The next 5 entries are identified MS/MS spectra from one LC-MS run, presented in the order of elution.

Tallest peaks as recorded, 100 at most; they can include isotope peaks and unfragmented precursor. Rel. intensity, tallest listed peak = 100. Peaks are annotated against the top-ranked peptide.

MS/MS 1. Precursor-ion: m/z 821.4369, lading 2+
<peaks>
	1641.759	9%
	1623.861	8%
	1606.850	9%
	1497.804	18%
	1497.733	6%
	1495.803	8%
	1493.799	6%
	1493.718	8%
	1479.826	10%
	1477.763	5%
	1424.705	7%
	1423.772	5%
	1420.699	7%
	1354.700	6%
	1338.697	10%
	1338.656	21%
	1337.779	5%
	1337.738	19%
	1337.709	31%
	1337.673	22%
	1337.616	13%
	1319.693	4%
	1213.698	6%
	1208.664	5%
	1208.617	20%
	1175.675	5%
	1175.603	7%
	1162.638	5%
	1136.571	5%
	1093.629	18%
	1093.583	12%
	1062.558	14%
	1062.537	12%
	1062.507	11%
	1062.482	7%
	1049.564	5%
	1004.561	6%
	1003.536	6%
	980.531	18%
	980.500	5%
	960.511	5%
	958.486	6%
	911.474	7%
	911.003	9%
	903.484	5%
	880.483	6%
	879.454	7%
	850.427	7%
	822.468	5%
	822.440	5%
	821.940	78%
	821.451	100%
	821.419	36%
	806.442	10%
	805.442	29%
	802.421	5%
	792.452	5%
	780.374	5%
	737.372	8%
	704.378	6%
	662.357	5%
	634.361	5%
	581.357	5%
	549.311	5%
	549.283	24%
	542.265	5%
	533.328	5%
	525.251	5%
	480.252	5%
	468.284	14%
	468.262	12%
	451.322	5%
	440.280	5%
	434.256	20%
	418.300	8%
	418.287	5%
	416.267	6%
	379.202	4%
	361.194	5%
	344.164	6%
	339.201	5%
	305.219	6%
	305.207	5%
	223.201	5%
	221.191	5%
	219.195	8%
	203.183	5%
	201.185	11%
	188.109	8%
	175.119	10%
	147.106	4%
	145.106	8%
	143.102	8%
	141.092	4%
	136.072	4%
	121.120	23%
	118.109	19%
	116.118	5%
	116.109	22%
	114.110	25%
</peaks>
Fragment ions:
175.12 → y1 +R
634.36 → y5
792.45 → y7 +SA
879.45 → y8 +S
980.53 → y9 +T
1093.58 → y10 +I
1208.62 → y11 +D
434.26 → b1 +[iTRAQ8plex]-E
549.28 → b2 +D
662.36 → b3 +I
1136.57 → b8
1354.70 → b10 +FA
1337.67 → b10-NH3
114.11 → tag reporter
116.11 → tag reporter
116.12 → tag reporter
118.11 → tag reporter
121.12 → tag reporter
Best candidate: [iTRAQ8plex]-EDITSSAQFALR (confidence 99%)
Theoretical neutral mass: 1640.8677 Da
Taxon: Felis catus

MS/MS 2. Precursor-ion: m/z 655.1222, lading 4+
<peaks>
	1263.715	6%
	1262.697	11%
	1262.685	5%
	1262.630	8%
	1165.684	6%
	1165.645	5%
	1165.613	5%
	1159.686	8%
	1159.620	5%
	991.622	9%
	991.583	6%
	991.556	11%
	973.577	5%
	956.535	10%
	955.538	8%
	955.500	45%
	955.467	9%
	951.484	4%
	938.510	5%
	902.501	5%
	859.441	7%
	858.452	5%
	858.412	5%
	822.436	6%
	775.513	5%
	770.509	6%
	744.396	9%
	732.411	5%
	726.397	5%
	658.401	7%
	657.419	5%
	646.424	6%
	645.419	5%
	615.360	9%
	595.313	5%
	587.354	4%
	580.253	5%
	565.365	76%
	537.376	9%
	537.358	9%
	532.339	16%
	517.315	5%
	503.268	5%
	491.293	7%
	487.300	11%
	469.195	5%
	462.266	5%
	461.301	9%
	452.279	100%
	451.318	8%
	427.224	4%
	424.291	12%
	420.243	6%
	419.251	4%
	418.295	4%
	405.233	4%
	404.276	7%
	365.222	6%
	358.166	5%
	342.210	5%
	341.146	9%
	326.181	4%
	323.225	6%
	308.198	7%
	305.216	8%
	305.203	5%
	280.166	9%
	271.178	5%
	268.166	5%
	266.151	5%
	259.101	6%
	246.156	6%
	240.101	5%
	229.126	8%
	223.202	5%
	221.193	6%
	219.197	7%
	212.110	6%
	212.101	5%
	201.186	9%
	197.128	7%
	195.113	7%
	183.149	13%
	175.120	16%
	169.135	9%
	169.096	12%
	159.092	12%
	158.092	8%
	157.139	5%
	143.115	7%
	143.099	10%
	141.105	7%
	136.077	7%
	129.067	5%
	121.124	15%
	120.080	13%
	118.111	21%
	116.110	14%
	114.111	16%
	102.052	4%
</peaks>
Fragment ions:
175.12 → y1 +R
246.16 → y2 +A
487.30 → y4 +QL
615.36 → y5 +Q
744.40 → y6 +E
858.45 → y7 +N
955.50 → y8 +P
1165.65 → y10 +PI
1262.69 → y11 +P
452.28 → b1 +[iTRAQ8plex]-F
565.37 → b2 +I
775.51 → b4 +PL
991.58 → b6 +SE
1159.69 → b8 +PA
158.09 → y1-NH3
229.13 → y2-NH3
342.21 → y3-NH3
726.40 → y6-H2O
973.58 → b6-H2O
424.29 → a1
537.38 → a2
169.14 → internal PV-CO
195.11 → internal PP
197.13 → internal PV
266.15 → internal PAP
268.17 → internal APV
308.20 → internal PPI
341.15 → internal PNE
365.22 → internal PAPV
595.31 → internal PLSEPA
305.22 → intact tag
114.11 → tag reporter
116.11 → tag reporter
118.11 → tag reporter
Best candidate: [iTRAQ8plex]-FIPLSEPAPVPPIPNEQQLAR (confidence 99%)
Theoretical neutral mass: 2616.4582 Da

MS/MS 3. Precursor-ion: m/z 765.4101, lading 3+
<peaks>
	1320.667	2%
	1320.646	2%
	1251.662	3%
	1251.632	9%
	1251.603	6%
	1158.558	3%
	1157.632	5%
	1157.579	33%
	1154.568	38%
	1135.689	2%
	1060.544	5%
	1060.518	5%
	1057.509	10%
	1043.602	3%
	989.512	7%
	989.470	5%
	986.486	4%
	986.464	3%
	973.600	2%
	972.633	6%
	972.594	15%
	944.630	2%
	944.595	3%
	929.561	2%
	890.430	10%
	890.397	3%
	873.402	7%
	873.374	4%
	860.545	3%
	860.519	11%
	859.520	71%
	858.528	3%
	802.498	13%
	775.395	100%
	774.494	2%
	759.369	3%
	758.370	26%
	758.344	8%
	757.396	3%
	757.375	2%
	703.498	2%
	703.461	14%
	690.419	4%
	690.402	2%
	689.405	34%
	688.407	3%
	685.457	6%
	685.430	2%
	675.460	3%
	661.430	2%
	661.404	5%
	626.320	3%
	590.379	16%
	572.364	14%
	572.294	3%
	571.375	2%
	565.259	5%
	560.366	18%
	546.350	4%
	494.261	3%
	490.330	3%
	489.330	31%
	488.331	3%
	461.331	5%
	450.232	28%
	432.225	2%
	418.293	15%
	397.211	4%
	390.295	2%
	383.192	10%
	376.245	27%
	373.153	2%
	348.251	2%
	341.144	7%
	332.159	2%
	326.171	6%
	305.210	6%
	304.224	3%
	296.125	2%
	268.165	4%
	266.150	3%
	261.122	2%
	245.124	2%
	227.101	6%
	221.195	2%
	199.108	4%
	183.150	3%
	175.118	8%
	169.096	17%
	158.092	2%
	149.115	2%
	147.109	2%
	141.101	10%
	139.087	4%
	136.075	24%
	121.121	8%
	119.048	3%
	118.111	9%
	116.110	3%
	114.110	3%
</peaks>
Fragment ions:
175.12 → y1 +R
572.29 → y4 +AYY
758.37 → y5 +W
873.40 → y6 +D
986.46 → y7 +I
1057.51 → y8 +A
1154.57 → y9 +P
1251.60 → y10 +P
626.32 → y10^2
418.29 → b1 +[iTRAQ8plex]-L
489.33 → b2 +A
590.38 → b3 +T
703.46 → b4 +L
929.56 → b6 +PE
1043.60 → b7 +N
158.09 → y1-NH3
572.36 → b3-H2O
685.46 → b4-H2O
390.30 → a1
461.33 → a2
266.15 → internal PPA
341.14 → internal PEN
373.15 → internal DWA
494.26 → internal PPAID
136.08 → Y immonium
305.21 → intact tag
114.11 → tag reporter
116.11 → tag reporter
118.11 → tag reporter
121.12 → tag reporter
490.33 → b2 13C
759.37 → y5 13C
Best candidate: [iTRAQ8plex]-LATLPENPPAIDWAYYR (confidence 99%)
Theoretical neutral mass: 2293.2050 Da
Taxon: Felis catus

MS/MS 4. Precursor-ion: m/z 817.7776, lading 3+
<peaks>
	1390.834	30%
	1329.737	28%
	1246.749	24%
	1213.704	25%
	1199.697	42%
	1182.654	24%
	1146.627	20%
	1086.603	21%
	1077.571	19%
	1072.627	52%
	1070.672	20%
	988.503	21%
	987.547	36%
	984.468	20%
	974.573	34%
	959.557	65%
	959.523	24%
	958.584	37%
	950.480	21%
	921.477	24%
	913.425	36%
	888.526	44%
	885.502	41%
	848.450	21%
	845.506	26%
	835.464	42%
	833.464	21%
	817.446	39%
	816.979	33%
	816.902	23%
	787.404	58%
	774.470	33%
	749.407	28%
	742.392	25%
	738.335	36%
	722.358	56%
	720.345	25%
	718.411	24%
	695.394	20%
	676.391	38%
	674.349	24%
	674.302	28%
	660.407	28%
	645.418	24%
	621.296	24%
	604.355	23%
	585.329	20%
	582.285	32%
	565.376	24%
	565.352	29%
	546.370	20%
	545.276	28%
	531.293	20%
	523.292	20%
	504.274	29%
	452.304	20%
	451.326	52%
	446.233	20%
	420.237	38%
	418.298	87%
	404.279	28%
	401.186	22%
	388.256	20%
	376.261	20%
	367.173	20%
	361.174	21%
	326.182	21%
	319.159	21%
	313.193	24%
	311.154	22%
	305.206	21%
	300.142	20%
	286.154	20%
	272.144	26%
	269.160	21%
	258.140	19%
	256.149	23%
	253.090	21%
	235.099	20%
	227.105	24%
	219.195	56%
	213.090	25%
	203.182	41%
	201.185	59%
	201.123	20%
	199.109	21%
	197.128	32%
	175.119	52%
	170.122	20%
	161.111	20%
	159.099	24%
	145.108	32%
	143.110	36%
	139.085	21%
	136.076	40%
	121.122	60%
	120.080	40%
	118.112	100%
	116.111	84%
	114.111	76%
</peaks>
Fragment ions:
175.12 → y1 +R
738.34 → y6
950.48 → y8 +VL
418.30 → b1 +[iTRAQ8plex]-L
546.37 → b2 +Q
660.41 → b3 +N
888.53 → b5 +LD
959.56 → b6 +A
1072.63 → b7 +L
114.11 → tag reporter
116.11 → tag reporter
118.11 → tag reporter
121.12 → tag reporter
Best candidate: [iTRAQ8plex]-LQNLDALTNLTVLSM[Oxidation]QSNR (confidence 90%)
Theoretical neutral mass: 2450.3106 Da
Taxon: Felis catus

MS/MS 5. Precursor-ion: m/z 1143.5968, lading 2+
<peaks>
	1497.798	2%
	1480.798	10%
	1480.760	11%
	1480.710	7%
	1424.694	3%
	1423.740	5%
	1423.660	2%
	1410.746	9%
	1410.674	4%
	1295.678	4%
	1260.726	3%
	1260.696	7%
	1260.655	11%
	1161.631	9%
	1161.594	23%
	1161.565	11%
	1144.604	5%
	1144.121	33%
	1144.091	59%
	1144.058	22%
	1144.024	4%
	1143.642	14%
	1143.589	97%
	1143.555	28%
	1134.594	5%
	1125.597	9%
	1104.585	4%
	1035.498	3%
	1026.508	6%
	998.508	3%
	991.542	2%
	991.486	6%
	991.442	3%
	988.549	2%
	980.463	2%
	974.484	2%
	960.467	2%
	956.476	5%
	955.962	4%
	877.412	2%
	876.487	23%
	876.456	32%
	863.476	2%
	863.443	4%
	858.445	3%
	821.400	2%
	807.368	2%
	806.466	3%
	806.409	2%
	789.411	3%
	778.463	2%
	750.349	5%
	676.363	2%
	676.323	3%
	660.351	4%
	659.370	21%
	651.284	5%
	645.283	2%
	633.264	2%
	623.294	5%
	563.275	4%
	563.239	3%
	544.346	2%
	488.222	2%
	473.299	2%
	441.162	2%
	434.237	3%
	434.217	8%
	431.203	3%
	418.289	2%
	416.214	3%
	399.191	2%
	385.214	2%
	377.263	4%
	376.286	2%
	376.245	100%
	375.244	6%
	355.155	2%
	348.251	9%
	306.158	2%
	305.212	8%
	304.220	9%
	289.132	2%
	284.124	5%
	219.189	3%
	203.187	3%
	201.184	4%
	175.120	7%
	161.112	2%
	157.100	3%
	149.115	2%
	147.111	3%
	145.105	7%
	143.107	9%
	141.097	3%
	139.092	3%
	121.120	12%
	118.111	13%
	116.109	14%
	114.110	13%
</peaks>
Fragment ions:
175.12 → y1 +R
306.16 → y2 +M
434.22 → y3 +Q
876.46 → y7
991.49 → y8 +D
1104.59 → y9 +I
1161.59 → y10 +G
1260.66 → y11 +V
1423.74 → y12 +Y
1480.76 → y13 +G
955.96 → y17^2
376.25 → b1 +[iTRAQ8plex]-A
473.30 → b2 +P
544.35 → b3 +A
659.37 → b4 +D
863.44 → b6 +FG
1026.51 → b7 +Y
1125.60 → b8 +V
1295.68 → b10 +GI
1410.75 → b11 +D
289.13 → y2-NH3
858.45 → y7-H2O
348.25 → a1
1134.59 → p-H2O^2
1143.59 → p^2
284.12 → internal PAD
305.21 → intact tag
114.11 → tag reporter
116.11 → tag reporter
118.11 → tag reporter
121.12 → tag reporter
Best candidate: [iTRAQ8plex]-APADFGYVGIDSILEQMR (confidence 99%)
Theoretical neutral mass: 2285.1669 Da
Taxon: Felis catus

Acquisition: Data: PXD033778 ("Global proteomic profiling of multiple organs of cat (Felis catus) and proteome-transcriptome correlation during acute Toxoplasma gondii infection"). Derived from Felis catus. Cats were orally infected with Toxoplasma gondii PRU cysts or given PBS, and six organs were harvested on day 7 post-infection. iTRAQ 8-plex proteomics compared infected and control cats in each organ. Sample conditions: time: 7 days post-infection. Peptides were generated by digestion with trypsin. Acquired on TripleTOF 5600.